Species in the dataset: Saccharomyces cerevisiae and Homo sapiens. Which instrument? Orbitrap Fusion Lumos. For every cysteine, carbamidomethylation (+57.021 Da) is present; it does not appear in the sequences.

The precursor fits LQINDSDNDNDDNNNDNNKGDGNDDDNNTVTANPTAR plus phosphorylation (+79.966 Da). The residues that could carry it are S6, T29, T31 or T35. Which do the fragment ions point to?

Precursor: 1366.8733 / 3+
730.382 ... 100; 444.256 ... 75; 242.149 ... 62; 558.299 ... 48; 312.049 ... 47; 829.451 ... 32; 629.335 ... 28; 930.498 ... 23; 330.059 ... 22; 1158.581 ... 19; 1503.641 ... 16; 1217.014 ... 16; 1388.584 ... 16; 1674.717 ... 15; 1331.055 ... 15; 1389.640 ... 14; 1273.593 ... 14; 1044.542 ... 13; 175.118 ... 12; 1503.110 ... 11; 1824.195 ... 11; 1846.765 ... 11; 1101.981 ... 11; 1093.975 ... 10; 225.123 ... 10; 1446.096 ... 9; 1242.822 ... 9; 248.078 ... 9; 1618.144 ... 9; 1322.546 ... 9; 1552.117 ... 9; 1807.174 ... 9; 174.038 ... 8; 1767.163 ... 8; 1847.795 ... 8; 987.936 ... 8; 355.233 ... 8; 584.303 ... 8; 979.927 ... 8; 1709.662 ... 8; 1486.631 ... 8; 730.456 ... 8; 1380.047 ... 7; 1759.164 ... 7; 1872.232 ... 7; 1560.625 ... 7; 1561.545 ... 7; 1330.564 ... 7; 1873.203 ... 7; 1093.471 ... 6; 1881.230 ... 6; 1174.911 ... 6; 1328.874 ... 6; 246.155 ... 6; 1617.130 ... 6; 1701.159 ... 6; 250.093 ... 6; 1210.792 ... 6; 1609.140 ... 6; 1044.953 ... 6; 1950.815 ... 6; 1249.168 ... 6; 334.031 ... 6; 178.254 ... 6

The site turns out to be S6: LQINDS[Phospho]DNDNDDNNNDNNKGDGNDDDNNTVTANPTAR. The signal assigned to y9 at 930.498, y11 at 1158.581 and y16 at 1674.717 is compatible with S6 and not with T29. Ion(s) y7 at 730.382, y8 at 829.451 and y9 at 930.498: match for S6, no match for T31. y4 at 444.256, y5 at 558.299 and y7 at 730.382: consistent with S6, not with T35.

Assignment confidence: 99%
Peak annotations:
y1 175.118
b2-NH3 225.123
b2 242.149
y2 246.155
b3 355.233
y4 444.256
y5 558.299
b5 584.303
y6 629.335
y7 730.382
y8 829.451
y9 930.498
y19++ 987.936
y10 1044.542
y20++ 1044.953
y21-NH3++ 1093.471
y21-NH3++ iso1 1093.975
y21++ 1101.981
y11 1158.581
y25++ 1330.564
y25++ iso1 1331.055
y14-NH3 1486.631
y30++ 1617.130
y16 1674.717
y18 1846.765
y18 iso1 1847.795